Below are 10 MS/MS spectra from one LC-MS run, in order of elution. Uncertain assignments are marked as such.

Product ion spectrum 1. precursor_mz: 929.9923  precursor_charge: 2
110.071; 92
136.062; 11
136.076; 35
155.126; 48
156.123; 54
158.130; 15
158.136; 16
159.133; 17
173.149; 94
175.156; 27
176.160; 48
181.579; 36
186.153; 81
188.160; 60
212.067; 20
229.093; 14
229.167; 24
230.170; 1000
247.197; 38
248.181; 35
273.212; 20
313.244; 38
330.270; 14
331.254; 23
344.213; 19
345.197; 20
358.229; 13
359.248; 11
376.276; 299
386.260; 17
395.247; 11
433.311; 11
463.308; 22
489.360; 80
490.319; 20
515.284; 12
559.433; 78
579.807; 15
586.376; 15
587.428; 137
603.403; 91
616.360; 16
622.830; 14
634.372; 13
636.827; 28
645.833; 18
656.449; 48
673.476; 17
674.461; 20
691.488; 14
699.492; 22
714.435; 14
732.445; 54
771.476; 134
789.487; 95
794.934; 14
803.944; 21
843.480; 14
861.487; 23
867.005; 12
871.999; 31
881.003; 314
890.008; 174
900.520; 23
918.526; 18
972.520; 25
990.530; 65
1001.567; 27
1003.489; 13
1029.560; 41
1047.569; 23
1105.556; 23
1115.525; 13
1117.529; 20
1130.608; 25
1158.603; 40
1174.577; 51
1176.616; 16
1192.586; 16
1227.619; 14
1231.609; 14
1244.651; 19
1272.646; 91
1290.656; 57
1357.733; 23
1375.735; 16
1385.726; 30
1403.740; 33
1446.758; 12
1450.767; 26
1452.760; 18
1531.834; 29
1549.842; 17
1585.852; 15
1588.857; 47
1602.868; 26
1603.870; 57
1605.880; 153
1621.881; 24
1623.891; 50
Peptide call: [+229.1629]-K[+229.1629]S[+79.9663]DEEENIK[+229.1629]
Posterior probability: 0.99
Theoretical neutral mass: 1857.9694 Da | Error: +0.4 ppm | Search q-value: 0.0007
Interpreted peaks: intact tag = 230.17 | parent-98^2 = 881.00 | y1 = 376.28 | b1 = 587.43 | b3-98 = 771.48 | y3 = 603.40 | b7-98 = 1272.65 | y2 = 489.36 | a1 = 559.43 | y6 = 990.53 | y4 = 732.45 | y8-98 = 1174.58 | b2-98 = 656.45 | b5-98 = 1029.56 | b6-98 = 1158.60 | b8-98 = 1385.73 | b7-98^2 = 636.83 | y6-18 = 972.52 | y5 = 861.49 | y7 = 1105.56 | b4-98 = 900.52 | y3-17 = 586.38 | b6-98^2 = 579.81 | y4-18 = 714.44 | y5-18 = 843.48 | b5-98^2 = 515.28 | y1-17 = 359.25

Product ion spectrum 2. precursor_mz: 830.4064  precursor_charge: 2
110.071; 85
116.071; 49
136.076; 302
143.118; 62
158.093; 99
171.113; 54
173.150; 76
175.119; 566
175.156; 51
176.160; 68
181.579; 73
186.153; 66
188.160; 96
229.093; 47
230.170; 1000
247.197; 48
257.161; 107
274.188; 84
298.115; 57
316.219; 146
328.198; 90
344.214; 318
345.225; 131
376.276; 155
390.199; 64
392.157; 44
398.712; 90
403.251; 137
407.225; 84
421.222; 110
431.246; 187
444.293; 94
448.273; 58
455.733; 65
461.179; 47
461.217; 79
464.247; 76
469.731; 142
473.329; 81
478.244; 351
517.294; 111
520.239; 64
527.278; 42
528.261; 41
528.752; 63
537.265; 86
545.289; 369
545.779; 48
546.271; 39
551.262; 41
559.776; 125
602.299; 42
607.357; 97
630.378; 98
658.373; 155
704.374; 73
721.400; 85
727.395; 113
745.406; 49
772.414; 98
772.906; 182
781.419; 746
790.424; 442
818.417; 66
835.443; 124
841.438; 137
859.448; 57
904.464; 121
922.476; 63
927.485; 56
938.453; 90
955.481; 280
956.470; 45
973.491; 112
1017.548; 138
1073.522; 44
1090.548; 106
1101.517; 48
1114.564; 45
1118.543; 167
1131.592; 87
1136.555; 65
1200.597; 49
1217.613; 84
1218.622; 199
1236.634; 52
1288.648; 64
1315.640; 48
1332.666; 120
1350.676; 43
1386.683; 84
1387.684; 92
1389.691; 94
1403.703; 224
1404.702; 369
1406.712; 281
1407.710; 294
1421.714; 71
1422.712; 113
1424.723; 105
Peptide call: [+229.1629]-NSNLS[+79.9663]NNYVAVR
Posterior probability: 0.99
Theoretical neutral mass: 1658.7980 Da | Error: +0.1 ppm
Interpreted peaks: intact tag = 230.17 | parent-98^2 = 781.42 | y1 = 175.12 | b3 = 545.29 | b1 = 344.21 | immonium Y = 136.08 | b7-98 = 955.48 | y11-98 = 1218.62 | b2 = 431.25 | b8-98 = 1118.54 | b4 = 658.37 | a1 = 316.22 | y9-98 = 1017.55 | a2 = 403.25 | b6-98 = 841.44 | y3 = 345.23 | y7 = 835.44 | y8-98 = 904.46 | b5-98 = 727.40 | a3 = 517.29 | y2-17 = 257.16 | y1-17 = 158.09 | a4 = 630.38 | y5 = 607.36 | y4 = 444.29 | y3-17 = 328.20 | y10-98 = 1131.59 | y6 = 721.40 | y2 = 274.19 | b9-98 = 1217.61 | y6-17 = 704.37 | y7-17 = 818.42 | b10-98 = 1288.65 | int(VA-28) = 143.12 | int(VA) = 171.11 | int(NN) = 229.09 | int(NNY) = 392.16 | b3-18 = 527.28 | b3-17 = 528.26

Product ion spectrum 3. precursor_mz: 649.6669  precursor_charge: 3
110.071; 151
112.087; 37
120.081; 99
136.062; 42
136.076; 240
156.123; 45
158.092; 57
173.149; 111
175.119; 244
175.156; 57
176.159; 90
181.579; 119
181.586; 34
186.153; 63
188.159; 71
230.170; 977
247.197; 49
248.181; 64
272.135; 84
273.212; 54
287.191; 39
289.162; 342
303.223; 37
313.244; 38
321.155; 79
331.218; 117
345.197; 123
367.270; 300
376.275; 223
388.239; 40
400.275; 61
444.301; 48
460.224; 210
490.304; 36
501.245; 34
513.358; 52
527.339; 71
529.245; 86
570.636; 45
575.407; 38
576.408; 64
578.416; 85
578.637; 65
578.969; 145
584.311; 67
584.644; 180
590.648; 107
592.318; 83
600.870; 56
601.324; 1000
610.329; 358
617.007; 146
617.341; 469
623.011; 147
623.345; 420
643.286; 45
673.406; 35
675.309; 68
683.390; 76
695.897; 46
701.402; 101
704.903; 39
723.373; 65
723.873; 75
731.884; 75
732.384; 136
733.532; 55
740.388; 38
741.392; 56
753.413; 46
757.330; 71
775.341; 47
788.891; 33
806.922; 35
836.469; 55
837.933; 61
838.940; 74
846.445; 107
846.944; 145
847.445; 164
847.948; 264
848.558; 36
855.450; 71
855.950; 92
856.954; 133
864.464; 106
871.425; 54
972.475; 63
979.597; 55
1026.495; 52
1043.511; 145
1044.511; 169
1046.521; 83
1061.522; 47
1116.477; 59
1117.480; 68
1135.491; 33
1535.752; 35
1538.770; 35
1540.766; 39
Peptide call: [+229.1629]-DDS[+79.9663]NNIMDK[+229.1629]K[+229.1629]
Posterior probability: 0.90
Theoretical neutral mass: 1945.9789 Da | Error: -0.0 ppm | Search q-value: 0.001
Interpreted peaks: intact tag = 230.17 | y2^2 = 367.27 | y1 = 376.28 | b2 = 460.22 | parent-98^3 = 617.01 | b1 = 345.20 | b3-98 = 529.25 | b5-98 = 757.33 | b8-98 13C = 1117.48 | b8-98 = 1116.48 | y2 = 733.53 | y4 = 979.60 | b4-98 = 643.29 | y4^2 = 490.30 | y3 = 848.56

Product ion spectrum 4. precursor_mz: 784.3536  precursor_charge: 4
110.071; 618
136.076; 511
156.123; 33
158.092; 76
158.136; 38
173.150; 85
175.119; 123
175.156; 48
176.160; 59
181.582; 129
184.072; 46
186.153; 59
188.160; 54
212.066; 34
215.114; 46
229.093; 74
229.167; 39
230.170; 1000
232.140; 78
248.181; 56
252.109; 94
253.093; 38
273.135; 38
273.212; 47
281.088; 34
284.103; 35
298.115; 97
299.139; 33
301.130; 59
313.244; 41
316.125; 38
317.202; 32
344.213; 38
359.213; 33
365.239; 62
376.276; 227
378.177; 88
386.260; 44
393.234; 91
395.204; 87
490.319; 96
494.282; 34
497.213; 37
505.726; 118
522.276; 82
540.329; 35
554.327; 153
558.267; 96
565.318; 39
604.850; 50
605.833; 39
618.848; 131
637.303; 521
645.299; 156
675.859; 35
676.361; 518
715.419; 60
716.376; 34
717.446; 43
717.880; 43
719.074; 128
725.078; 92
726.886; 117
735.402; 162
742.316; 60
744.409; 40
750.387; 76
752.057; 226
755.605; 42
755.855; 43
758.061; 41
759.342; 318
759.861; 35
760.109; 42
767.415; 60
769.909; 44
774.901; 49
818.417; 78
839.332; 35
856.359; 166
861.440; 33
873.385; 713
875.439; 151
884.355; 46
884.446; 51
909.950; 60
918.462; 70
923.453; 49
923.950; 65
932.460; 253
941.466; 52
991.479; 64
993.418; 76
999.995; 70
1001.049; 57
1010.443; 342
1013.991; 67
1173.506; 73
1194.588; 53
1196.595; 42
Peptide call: [+229.1629]-YEDIK[+229.1629]EDT[+79.9663]NSNNYHNNSYYGR
Posterior probability: 0.65
Could also be: [+229.1629]-YEDIK[+229.1629]EDTNS[+79.9663]NNYHNNSYYGR (confidence 0.30)
Positional isomers that this scan does not fully resolve.
Interpreted peaks under the best match: intact tag = 230.17 | y7 = 873.39 | immonium H = 110.07 | b3 = 637.30 | b7^2 = 676.36 | immonium Y = 136.08 | y8 = 1010.44 | y6 = 759.34 | b12-98^2 = 932.46 | y7-17 = 856.36 | y5 = 645.30 | b5^2 = 554.33 | b11-98^2 = 875.44 | b6^2 = 618.85 | y1 = 175.12 | y8^2 = 505.73 | int(NSN-18) = 298.12 | y4 = 558.27 | int(HN) = 252.11 | b1 = 393.23 | y3-17 = 378.18 | y3 = 395.20 | b2 = 522.28 | b10-98^2 = 818.42 | y2 = 232.14 | b4 = 750.39 | y8-17 = 993.42 | y1-17 = 158.09 | int(NN) = 229.09 | y9 = 1173.51 | b13-98^2 = 1013.99 | a1 = 365.24 | int(EDIK[+229.1629]) = 715.42 | y6-17 = 742.32 | int(YH) = 301.13 | b9-98^2 = 774.90 | y2-17 = 215.11 | b8-98^2 = 717.88 | parent-98^4 13C = 760.11 | int(YH-28) = 273.14 | int(NSN) = 316.13 | y8-17^2 = 497.21 | parent-98^4 = 759.86 | a2 = 494.28

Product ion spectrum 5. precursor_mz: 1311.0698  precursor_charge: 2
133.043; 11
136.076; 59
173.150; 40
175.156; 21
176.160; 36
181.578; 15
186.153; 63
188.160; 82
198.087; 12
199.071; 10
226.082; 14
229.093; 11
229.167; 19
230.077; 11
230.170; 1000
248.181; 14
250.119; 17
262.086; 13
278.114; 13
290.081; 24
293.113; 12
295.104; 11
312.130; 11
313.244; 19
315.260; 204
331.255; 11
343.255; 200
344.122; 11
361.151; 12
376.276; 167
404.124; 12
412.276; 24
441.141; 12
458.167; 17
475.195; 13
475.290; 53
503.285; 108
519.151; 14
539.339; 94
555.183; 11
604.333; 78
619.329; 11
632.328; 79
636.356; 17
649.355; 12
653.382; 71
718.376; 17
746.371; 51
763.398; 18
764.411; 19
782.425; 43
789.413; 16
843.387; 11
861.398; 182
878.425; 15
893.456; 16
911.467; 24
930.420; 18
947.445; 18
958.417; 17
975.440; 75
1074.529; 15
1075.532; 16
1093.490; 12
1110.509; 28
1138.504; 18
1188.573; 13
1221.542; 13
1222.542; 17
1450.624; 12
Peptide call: [+229.1629]-IC[+57.0215]ENDNYT[+79.9663]NNYEENYK[+229.1629]
Posterior probability: 0.98
Theoretical neutral mass: 2620.1195 Da | Error: +2.1 ppm | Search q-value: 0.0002
Interpreted peaks: intact tag = 230.17 | a1 = 315.26 | b1 = 343.26 | b5 = 861.40 | y1 = 376.28 | b2 = 503.29 | y2 = 539.34 | b3 = 632.33 | a3 = 604.33 | b6 = 975.44 | y3 = 653.38 | immonium Y = 136.08 | a2 = 475.29 | b4 = 746.37 | y4 = 782.43 | a7 = 1110.51 | y5 = 911.47 | int(C[+57.0215]E) = 290.08 | y4-18 = 764.41 | a6 = 947.45 | b7 = 1138.50 | b8-98 13C = 1222.54 | a4 = 718.38 | y3-17 = 636.36 | b6-17 = 958.42 | int(NY-28) = 250.12 | y5-18 = 893.46 | y6 13C = 1075.53 | y6 = 1074.53 | int(C[+57.0215]END) = 519.15 | int(C[+57.0215]E-28) = 262.09 | b8-98 = 1221.54 | int(NY) = 278.11 | y7 = 1188.57 | int(C[+57.0215]EN) = 404.12 | int(YE) = 293.11 | b5-18 = 843.39 | int(NN) = 229.09 | immonium C(cam) = 133.04 | int(ND) = 230.08 | int(NDN) = 344.12

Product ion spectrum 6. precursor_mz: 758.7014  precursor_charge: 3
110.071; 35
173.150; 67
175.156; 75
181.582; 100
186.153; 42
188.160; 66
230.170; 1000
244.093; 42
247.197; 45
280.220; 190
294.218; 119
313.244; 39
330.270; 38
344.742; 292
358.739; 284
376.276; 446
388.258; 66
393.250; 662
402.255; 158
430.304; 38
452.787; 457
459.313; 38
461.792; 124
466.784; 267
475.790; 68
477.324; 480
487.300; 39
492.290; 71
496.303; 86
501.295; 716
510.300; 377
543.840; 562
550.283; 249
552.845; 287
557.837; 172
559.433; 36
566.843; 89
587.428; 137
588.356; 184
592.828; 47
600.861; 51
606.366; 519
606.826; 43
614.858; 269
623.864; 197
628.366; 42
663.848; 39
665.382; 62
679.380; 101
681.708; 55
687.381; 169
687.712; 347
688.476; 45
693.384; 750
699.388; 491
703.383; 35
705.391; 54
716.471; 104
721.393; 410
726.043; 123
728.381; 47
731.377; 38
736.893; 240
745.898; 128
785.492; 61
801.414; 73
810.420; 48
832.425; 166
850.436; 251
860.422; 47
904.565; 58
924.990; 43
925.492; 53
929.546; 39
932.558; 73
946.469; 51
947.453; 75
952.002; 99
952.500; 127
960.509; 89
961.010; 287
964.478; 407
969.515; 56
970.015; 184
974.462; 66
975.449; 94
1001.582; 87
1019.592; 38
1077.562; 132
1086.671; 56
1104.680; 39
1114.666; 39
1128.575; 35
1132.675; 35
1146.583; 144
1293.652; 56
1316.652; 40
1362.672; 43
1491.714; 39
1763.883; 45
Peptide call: [+229.1629]-K[+229.1629]ES[+79.9663]FS[+79.9663]INEDETK[+229.1629]
Posterior probability: 0.99
Theoretical neutral mass: 2273.0838 Da | Error: -0.6 ppm | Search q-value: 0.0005
Interpreted peaks: intact tag = 230.17 | b3-98^2 = 393.25 | y3 = 606.37 | y2 = 477.32 | y1 = 376.28 | y4 = 721.39 | y6 = 964.48 | b2^2 = 358.74 | b4-98^2 = 466.78 | y5 = 850.44 | b5-98^2 = 550.28 | y3-18 = 588.36 | y5-18 = 832.43 | y8-98 = 1146.58 | b1 = 587.43 | y7 = 1077.56 | parent-98^3 = 726.04 | b1^2 = 294.22 | b2 = 716.47 | y6-17 = 947.45 | b4-98 = 932.56 | b3-98 = 785.49 | y9-98 = 1293.65 | y6-18 = 946.47 | a2 = 688.48 | b6-98^2 = 606.83 | b7-98^2 = 663.85 | y2-18 = 459.31 | a1 = 559.43 | y4-18 = 703.38

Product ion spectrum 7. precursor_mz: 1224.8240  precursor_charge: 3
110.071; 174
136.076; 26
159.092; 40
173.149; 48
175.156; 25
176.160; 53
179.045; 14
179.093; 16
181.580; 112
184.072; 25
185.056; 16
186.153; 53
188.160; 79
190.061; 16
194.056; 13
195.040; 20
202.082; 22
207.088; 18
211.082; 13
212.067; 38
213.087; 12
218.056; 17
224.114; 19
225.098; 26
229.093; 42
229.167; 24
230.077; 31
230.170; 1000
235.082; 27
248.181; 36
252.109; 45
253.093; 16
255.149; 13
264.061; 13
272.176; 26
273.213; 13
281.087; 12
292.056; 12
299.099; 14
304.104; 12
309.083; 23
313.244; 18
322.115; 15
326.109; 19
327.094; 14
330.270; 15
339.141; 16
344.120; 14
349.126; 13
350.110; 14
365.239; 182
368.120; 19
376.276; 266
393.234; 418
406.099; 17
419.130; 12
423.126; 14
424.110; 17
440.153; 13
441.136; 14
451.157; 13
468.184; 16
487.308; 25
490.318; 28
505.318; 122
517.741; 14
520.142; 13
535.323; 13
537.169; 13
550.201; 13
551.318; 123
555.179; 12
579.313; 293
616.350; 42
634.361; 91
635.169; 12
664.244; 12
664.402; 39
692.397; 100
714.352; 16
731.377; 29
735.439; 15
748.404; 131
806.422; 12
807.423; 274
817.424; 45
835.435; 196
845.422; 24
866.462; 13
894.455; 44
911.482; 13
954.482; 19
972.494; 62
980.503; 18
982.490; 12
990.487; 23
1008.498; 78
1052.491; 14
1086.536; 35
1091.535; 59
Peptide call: [+229.1629]-YWIDSNT[+79.9663]S[+79.9663]SDNDNNNNNNDNHSNEEK[+229.1629]
Posterior probability: 0.35
Could also be: [+229.1629]-YWIDSNT[+79.9663]SS[+79.9663]DNDNNNNNNDNHSNEEK[+229.1629] (confidence 0.35); [+229.1629]-YWIDSNTS[+79.9663]S[+79.9663]DNDNNNNNNDNHSNEEK[+229.1629] (confidence 0.25)
Positional isomers that this scan does not fully resolve.
Interpreted peaks under the best match: intact tag = 230.17 | b1 = 393.23 | b2 = 579.31 | b4 = 807.42 | y1 = 376.28 | y5 = 835.44 | a1 = 365.24 | immonium H = 110.07 | y4 = 748.40 | a2 = 551.32 | y2 = 505.32 | b3 = 692.40 | y3 = 634.36 | b6 = 1008.50 | y6 = 972.49 | b7-98 = 1091.54 | y5-18 = 817.42 | int(NH) = 252.11 | b5 = 894.46 | y3-18 = 616.35 | int(NN) = 229.09 | immonium W = 159.09 | a3 = 664.40 | y7 = 1086.54 | int(DN) = 230.08 | y4-17 = 731.38 | int(HS) = 225.10 | immonium Y = 136.08 | y2-18 = 487.31 | int(SN-18) = 184.07 | b6-18 = 990.49 | int(SN) = 202.08 | int(NH-28) = 224.11 | y6-18 = 954.48 | a6 = 980.50 | int(HS-18) = 207.09 | int(NHS) = 339.14 | int(HSNE) = 468.18 | int(NDN) = 344.12 | a5 = 866.46

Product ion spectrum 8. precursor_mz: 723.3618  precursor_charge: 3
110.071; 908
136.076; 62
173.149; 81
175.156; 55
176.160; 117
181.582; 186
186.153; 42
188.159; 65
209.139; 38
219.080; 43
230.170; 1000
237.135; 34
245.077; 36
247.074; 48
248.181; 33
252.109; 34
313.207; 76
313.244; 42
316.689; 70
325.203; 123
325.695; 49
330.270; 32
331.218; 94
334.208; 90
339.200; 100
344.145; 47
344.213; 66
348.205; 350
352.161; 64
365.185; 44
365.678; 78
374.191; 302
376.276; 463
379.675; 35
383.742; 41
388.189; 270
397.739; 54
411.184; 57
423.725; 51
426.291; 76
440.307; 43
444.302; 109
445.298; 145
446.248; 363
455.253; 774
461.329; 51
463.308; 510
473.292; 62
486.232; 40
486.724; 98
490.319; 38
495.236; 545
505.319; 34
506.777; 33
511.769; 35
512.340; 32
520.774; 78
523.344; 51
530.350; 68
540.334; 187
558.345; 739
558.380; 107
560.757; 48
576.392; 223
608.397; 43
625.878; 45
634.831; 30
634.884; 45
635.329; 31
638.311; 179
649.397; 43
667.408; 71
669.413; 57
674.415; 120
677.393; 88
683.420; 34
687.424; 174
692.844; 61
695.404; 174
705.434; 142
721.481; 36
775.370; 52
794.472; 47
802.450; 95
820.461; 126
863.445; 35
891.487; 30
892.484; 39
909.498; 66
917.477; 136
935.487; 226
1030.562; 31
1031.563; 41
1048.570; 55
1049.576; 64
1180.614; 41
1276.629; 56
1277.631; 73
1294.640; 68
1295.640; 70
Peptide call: [+229.1629]-T[+79.9663]LNHVDMLDDELSK[+229.1629]
Posterior probability: 0.99
Theoretical neutral mass: 2167.0638 Da | Error: -0.1 ppm | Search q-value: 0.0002
Interpreted peaks: intact tag = 230.17 | immonium H = 110.07 | b6^2 = 495.24 | y2 = 463.31 | y1 = 376.28 | b6-98^2 = 446.25 | b4^2 = 388.19 | y6 = 935.49 | y3 = 576.39 | b3-98 = 540.33 | b3 = 638.31 | y4-18 = 687.42 | y2-18 = 445.30 | y4 = 705.43 | y6-18 = 917.48 | y5 = 820.46 | y3-18 = 558.38 | b4-98^2 = 339.20 | b6-17^2 = 486.72 | y5-18 = 802.45 | b4-98 = 677.39 | b2-98 = 426.29 | y9-18 13C = 1277.63 | y9 13C = 1295.64 | y9 = 1294.64 | y4-18^2 = 344.21 | y7 13C = 1049.58 | int(HVD) = 352.16 | b1 = 411.18 | y9-18 = 1276.63 | y7 = 1048.57 | b4 = 775.37 | b7^2 = 560.76 | int(DM) = 247.07 | int(LDD) = 344.15 | int(DM-28) = 219.08 | y7-18 13C = 1031.56 | b6-18^2 = 486.23 | int(HV-28) = 209.14 | int(DE) = 245.08 | b4-17^2 = 379.68 | b7-98^2 = 511.77 | int(HV) = 237.14 | int(NH) = 252.11 | y7-18 = 1030.56 | b6-98 = 891.49

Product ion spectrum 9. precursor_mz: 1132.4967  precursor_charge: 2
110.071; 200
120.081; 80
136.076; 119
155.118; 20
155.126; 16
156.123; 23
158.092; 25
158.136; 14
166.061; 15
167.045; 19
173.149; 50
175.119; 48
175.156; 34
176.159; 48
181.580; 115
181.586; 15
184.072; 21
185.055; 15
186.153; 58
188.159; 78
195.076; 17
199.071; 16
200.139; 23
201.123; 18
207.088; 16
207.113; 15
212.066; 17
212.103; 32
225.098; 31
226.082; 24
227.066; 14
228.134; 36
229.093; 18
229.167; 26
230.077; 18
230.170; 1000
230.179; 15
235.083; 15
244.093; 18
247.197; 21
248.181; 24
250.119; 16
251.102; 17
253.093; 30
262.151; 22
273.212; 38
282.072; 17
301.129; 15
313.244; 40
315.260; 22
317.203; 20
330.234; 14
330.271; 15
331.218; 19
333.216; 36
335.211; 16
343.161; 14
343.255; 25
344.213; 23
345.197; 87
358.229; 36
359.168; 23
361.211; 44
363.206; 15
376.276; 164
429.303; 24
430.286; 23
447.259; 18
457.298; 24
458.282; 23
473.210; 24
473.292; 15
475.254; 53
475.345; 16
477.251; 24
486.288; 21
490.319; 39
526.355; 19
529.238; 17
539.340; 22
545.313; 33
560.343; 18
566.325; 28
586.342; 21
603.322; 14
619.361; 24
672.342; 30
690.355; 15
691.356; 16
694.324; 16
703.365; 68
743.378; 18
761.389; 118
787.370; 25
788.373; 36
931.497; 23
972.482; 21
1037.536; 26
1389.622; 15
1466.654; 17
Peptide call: [+229.1629]-MNLDLNY[+79.9663]GNDDSLNNSR
Posterior probability: 0.70
Could also be: [+229.1629]-MNLDLNYGNDDS[+79.9663]LNNSR (confidence 0.20)
Positional isomers that this scan does not fully resolve.
Interpreted peaks under the best match: intact tag = 230.17 | immonium Y = 136.08 | b4 = 703.37 | b2 = 475.25 | y1 = 175.12 | b1 = 361.21 | a1 = 333.22 | y6-18 = 672.34 | y7-18 = 787.37 | y1-17 = 158.09 | y4-17 = 473.21 | y3-17 = 359.17 | y2 = 262.15 | a2 = 447.26 | a3 = 560.34 | y6 = 690.36 | y5 = 603.32

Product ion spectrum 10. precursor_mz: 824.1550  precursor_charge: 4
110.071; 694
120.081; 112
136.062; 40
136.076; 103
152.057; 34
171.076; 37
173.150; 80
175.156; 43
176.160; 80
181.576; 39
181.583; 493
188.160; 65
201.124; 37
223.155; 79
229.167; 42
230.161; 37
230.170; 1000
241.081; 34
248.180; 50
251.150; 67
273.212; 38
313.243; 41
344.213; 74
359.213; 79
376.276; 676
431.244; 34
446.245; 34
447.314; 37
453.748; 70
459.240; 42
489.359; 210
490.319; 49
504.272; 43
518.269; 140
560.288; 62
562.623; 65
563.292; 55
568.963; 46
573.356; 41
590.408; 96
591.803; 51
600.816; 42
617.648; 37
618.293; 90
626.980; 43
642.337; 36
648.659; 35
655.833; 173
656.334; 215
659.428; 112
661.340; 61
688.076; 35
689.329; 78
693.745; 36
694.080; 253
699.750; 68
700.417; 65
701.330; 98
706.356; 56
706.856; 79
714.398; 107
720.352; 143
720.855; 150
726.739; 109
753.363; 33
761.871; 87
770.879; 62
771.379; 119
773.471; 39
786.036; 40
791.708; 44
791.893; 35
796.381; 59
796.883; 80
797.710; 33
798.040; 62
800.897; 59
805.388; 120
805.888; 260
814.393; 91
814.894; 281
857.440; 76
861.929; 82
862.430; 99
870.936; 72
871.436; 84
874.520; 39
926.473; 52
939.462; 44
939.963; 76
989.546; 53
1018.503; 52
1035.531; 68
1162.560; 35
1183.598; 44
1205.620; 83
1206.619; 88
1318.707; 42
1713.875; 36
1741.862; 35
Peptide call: [+229.1629]-REYVEEFQETSLHISEDTNS[+79.9663]TIK[+229.1629]
Posterior probability: 0.90
Could also be: [+229.1629]-REYVEEFQETSLHISEDT[+79.9663]NSTIK[+229.1629] (confidence 0.05)
Positional isomers that this scan does not fully resolve.
Theoretical neutral mass: 3292.5906 Da | Error: +0.1 ppm | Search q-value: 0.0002
Interpreted peaks under the best match: intact tag = 230.17 | immonium H = 110.07 | y1 = 376.28 | b8^2 13C = 656.33 | y2 = 489.36 | b8^2 = 655.83 | b9^2 13C = 720.86 | b9^2 = 720.35 | b6^2 = 518.27 | b11-18^2 = 805.39 | immonium F = 120.08 | y4-98 = 659.43 | immonium Y = 136.08 | b12-17^2 = 862.43 | y3 = 590.41 | b11^2 = 814.39 | y9-98 13C = 1206.62 | b10-18^2 = 761.87 | b12^2 13C = 871.44 | y9-98 = 1205.62 | b12-18^2 = 861.93 | int(LH-28) = 223.16 | b13^2 13C = 939.96 | b12^2 = 870.94 | b5^2 = 453.75 | b6 = 1035.53 | int(LH) = 251.15 | b10^2 = 770.88 | y7-98 = 989.55 | b6-17 = 1018.50 | b7^2 = 591.80 | b13^2 = 939.46 | y10-98 = 1318.71 | y5-98 = 773.47 | y6-98 = 874.52 | int(SL) = 201.12

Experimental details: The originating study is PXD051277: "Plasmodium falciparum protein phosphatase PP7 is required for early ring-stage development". Sample from Plasmodium falciparum 3D7. The study examines the role of the calcium-dependent phosphatase PP7 in asexual blood-stage Plasmodium falciparum using a rapamycin-inducible DiCre gene disruption line. Schizonts from vehicle (DMSO) and rapamycin-treated PP7-HA:loxP parasites (five replicates each) were pooled into one TMT10plex set for phosphoproteomics, so each run mixes both conditions. Sample details: strain: 3D7 DiCre PP7-HA:loxP; material: schizonts (saponin-lysed parasite pellet); medium: RPMI 1640 with Albumax II in human erythrocytes; extract: SMOAC phosphopeptide enrichment, basic reversed-phase fractionation; tmt channels: vehicle (DMSO) vs rapamycin-induced PP7 disruption, 5 each; fraction: fraction 4. The digesting enzyme was trypsin. Instrument used: Orbitrap Eclipse. Fragmentation used: HCD.